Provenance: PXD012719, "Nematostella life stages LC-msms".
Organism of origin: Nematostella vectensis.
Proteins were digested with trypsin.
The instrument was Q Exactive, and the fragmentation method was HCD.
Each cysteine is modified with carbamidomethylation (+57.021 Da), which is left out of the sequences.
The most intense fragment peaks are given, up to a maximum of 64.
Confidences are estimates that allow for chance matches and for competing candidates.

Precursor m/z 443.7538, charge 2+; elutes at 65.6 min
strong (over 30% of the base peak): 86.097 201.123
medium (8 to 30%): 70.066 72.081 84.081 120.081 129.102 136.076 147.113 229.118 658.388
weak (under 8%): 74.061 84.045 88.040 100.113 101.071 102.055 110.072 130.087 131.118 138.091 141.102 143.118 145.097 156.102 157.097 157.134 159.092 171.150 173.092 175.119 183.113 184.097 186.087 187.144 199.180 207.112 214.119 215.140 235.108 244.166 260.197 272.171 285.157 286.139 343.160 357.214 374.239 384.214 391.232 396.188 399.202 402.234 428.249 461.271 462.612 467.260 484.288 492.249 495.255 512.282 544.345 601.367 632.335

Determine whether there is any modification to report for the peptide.
No reportable modification.

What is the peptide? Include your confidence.
1. DLGGVANLK: almost certain, 99%

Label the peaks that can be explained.
| m/z | ion |
|---|---|
| 201.12 | a2 |
| 86.10 | L/I immonium |
| 658.39 | y7 |
| 72.08 | V immonium |
| 129.10 | y1-H2O |
| 229.12 | b2 |
| 84.08 | K-NH3 immonium |
| 147.11 | y1 |
| 260.20 | y2 |
| 130.09 | y1-NH3 |
| 88.04 | a1 |
| 601.37 | y6 |
| 495.26 | b6-H2O |
| 374.24 | y3 |
| 214.12 | int(GGV) |
| 357.21 | y3-NH3 |
| 186.09 | int(AN) |
| 157.10 | int(GV) |
| 343.16 | b4 |
| 286.14 | b3 |
| 428.25 | y4-NH3 |
| 285.16 | int(VAN) |
| 544.35 | y5 |

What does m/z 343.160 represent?
The ion at m/z 343.160 is b4, corresponding to the first 4 residues (DLGG), charge 1+.

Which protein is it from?
ADP-ribosylhydrolase ARH1 (NEMVEDRAFT_v1g173734, A7SS50), residues 39 to 47 (other genes whose proteins hold it: 2).

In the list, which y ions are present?
y1, y2, y3, y5, y6 and y7.